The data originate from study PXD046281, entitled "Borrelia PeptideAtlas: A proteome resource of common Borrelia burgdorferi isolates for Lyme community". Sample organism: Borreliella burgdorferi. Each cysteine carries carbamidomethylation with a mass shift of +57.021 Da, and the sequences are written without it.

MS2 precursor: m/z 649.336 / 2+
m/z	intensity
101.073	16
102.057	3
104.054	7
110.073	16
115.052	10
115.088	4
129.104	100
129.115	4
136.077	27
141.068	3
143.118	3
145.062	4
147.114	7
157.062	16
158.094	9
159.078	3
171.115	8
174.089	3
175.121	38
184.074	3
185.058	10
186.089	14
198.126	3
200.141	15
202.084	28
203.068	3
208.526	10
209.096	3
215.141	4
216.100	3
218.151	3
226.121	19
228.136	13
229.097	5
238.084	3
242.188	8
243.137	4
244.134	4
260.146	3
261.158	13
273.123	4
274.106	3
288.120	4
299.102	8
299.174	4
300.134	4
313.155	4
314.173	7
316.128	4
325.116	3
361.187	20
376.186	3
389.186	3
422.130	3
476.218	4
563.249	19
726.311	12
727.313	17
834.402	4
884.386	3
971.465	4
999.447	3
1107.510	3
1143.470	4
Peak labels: no assignments
Assignment: no reliable match